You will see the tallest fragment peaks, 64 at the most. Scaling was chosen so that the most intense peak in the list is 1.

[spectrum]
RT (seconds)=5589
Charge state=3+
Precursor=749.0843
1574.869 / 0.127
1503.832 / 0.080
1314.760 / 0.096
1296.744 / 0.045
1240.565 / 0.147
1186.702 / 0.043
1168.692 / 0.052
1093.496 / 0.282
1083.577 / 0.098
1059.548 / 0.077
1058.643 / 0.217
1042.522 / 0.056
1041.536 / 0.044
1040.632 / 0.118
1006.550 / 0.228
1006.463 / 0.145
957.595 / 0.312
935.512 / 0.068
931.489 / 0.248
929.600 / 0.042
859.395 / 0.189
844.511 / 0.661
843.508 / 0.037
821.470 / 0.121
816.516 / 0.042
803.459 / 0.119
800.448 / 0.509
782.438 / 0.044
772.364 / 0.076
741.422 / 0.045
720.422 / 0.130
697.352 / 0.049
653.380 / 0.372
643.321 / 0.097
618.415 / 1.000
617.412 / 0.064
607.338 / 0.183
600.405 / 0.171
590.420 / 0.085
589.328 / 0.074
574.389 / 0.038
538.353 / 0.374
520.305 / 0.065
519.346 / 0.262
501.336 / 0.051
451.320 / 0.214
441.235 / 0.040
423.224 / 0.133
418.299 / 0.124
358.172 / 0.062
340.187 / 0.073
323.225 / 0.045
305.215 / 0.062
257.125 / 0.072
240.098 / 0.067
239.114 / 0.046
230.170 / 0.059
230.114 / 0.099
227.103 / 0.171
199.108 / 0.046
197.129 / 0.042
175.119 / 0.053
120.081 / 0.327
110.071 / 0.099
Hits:
1. (+304.21)-LTVPELTQQMFDSK(+304.21) | very high
Modifications: a TMTpro tag on the N-terminus and a TMTpro tag on K14 | Elemental formula: C88[13C]14H167N19[15N]4O30S | Precursor mass error: -0.5 ppm | Bond coverage: 12 of 13 | Peptide ends: one end was not made by the enzyme | Order not shown by the fragments: P4-E5
Annotated peaks:
b3	618.415
b5	844.511
y4	800.448
y2	538.353
y3	653.380
immonium F	120.081
b6	957.595
b2	519.346
y5	931.489
b7	1058.643
y1	451.320
internal-PE	227.103
b3-H2O	600.405
b11-H2O	1574.869
b1	418.299
b7-H2O	1040.632
internal-TQ	230.114
b9	1314.760
a3	590.420
y6	1059.548
internal-PEL	340.187
internal-QQ	257.125
whole tag	305.215
internal-TQQ	358.172
y6-NH3	1042.522
b8-H2O	1168.692
b2-H2O	501.336
internal-PELTQQ	697.352
internal-PE-CO	199.108
b9-H2O	1296.744
y6-H2O	1041.536
y4-H2O	782.438
b8	1186.702
a5	816.516
a6	929.600
internal-VP	197.129
internal-PELT	441.235

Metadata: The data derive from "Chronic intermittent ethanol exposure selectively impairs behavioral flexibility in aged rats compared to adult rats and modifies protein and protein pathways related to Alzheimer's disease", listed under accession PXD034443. Species of origin: Rattus norvegicus. The proteins were cleaved with trypsin. Spectra were acquired on Q Exactive HF.